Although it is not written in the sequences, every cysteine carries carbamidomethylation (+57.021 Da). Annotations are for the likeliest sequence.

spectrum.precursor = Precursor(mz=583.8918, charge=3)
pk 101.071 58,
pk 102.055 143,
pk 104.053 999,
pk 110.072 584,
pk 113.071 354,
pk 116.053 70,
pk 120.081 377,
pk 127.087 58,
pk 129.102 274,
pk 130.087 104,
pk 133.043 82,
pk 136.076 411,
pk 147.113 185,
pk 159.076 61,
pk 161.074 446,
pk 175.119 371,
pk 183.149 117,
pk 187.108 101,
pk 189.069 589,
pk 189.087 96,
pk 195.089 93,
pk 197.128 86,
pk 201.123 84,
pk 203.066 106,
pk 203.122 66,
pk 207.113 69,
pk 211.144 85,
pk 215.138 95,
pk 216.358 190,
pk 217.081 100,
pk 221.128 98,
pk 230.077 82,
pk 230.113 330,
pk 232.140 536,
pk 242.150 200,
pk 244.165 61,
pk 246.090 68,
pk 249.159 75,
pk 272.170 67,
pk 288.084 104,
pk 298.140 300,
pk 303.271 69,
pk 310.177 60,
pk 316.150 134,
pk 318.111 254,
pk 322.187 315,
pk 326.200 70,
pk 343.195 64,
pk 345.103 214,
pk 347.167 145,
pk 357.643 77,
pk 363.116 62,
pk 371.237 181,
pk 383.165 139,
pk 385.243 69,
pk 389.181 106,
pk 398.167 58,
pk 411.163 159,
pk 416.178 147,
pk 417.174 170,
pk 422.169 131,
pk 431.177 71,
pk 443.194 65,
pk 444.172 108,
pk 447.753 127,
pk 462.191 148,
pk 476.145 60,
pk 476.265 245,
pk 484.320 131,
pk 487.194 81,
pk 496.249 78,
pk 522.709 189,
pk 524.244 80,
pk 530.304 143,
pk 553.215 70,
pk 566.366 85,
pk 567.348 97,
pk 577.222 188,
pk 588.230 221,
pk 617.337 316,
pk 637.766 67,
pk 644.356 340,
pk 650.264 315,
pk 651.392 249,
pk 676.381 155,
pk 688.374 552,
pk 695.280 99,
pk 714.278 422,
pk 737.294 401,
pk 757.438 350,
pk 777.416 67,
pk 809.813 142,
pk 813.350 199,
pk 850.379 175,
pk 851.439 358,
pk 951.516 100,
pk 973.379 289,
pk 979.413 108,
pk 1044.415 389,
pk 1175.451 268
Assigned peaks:
mz,ion
104.053,Imm-M
189.069,b2
110.072,Imm-H
232.140,y2
161.074,a2
714.278,y6
1044.415,y9
175.119,y1
973.379,y8
1175.451,y10
588.230,y10^2+
345.103,internal GGDD
813.350,y7
522.709,y9^2+
577.222,y5
462.191,y4
347.167,y3
809.813,y15^2+
288.084,internal GDD
695.280,y12^2+
230.077,internal GGD
133.043,Imm-C(cam)
487.194,y8^2+
357.643,y6^2+
246.090,b3
637.766,y11^2+
363.116,internal MAC
476.145,b5
398.167,y7-18^2+
Peptide candidates:
1. MGGDDVMACVHDDN[Deamidated]GR (0.99)
Molecular formula: C66H104N22O28S3; Monoisotopic mass: 1748.6553 Da; Error: -1.0 ppm; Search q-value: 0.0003; Protein match: DOMON domain-containing protein FRRS1L (FRRS1L, Q9P0K9); Protein positions: 154-169; Neutral mass: 1748.654 Da

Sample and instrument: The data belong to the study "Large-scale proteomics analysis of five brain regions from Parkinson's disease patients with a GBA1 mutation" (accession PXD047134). The sample was sourced from Homo sapiens. Sample conditions: material: brain tissue; clinical group: idiopathic Parkinson's disease. Digestion of the proteins employed trypsin. Note that the data were acquired on Q Exactive HF with HCD fragmentation.